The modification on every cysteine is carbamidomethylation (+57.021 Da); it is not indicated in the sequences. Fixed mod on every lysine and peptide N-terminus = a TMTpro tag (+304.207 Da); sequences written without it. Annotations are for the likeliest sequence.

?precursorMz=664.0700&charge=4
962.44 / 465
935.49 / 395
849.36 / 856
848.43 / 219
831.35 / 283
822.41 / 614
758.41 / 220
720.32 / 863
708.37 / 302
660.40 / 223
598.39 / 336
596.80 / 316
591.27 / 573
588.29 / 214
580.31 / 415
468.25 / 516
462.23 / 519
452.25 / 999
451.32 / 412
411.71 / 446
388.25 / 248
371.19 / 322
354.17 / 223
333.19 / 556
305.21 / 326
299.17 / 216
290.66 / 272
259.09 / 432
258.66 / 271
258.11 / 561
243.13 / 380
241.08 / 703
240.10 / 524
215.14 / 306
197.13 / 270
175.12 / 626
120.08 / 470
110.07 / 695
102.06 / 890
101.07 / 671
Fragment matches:
* 175.12 = y(1) +R
* 333.19 = y(3) +SA
* 462.23 = y(4) +E
* 591.27 = y(5) +E
* 720.32 = y(6) +E
* 849.36 = y(7) +E
* 962.44 = y(8) +L
* 452.25 = b(1) +M(+15.99)
* 580.31 = b(2) +Q
* 708.37 = b(3) +Q
* 822.41 = b(4) +N
* 935.49 = b(5) +I
* 831.35 = y(7)-H2O
* 758.41 = b(4)-CH4SO
* 215.14 = EL-CO internal
* 240.10 = QE-H2O internal
* 241.08 = EE-H2O internal
* 243.13 = EL internal
* 258.11 = QE internal
* 259.09 = EE internal
* 371.19 = IQE internal
* 101.07 = Q immonium
* 102.06 = E immonium
* 305.21 = intact tag
Potential peptides:
  M(+15.99)QQNIQELEEQLEEEESAR (confident)
Modified residues: oxidation on M1 | Theoretical neutral mass: 2652.2509 Da | Precursor mass error: -0.0 ppm | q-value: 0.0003 | From protein: Myosin-9 (MYH9, P35579) | Neutral mass: 2652.251 Da | Residues the ladder does not order: Q6-Q11, S17-A18

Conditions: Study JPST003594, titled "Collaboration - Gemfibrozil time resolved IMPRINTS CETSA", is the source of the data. Species: Homo sapiens. Proteolysis was carried out with trypsin. Which instrument and fragmentation? Q Exactive and HCD.